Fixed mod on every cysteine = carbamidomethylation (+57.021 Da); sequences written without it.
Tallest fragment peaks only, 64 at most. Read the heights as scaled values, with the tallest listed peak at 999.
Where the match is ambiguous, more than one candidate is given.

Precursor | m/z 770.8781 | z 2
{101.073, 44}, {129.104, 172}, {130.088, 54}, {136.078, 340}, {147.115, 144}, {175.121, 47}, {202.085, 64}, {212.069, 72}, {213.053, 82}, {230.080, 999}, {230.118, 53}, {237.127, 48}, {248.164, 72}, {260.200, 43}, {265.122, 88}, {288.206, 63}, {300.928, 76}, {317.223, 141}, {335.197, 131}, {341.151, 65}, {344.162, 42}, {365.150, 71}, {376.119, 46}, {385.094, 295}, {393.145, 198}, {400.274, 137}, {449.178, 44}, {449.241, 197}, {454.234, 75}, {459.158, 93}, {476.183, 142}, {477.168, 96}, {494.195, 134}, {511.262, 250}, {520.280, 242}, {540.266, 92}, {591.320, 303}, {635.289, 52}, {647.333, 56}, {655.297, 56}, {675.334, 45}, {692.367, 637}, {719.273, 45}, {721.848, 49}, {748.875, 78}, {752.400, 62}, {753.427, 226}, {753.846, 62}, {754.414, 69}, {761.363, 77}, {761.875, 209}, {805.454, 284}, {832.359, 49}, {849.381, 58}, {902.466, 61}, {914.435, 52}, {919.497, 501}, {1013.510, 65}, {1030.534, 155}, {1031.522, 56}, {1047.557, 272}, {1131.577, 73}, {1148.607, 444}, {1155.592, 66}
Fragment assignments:
147.115 → y1
248.164 → y2
335.197 → y3
449.241 → y4
520.280 → y5
591.320 → y6
692.367 → y7
805.454 → y8
919.497 → y9
1047.557 → y10
1148.607 → y11
230.080 → b2
393.145 → b3
494.195 → b4
849.381 → b7
129.104 → y1-H2O
130.088 → y1-NH3
675.334 → y7-NH3
902.466 → y9-NH3
1030.534 → y10-NH3
1131.577 → y11-NH3
647.333 → y12-H2O²⁺
212.069 → b2-H2O
213.053 → b2-NH3
376.119 → b3-NH3
476.183 → b4-H2O
477.168 → b4-NH3
719.273 → b6-NH3
832.359 → b7-NH3
202.085 → a2
365.150 → a3
761.875 → p-H2O²⁺
230.118 → TQ internal
237.127 → YT-CO internal
265.122 → YT internal
344.162 → TQN internal
101.073 → imm. Q
136.078 → imm. Y
What it could be:
1. DNYTQNLTAANSTK, confident
Formula: C63H101N19O26 | Precursor mass error: +16.3 ppm | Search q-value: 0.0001 | Protein: MurR/RpiR family transcriptional regulator (RAK27_00210, A0AAW9JZW6) | Neutral mass: 1539.742 Da

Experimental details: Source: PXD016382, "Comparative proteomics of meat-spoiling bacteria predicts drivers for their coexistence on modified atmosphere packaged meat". The sample: material: bacterial cells; medium: meat simulation medium; time: exponential growth phase. Cleaved with trypsin. Instrument and fragmentation method: Q Exactive HF-X, HCD.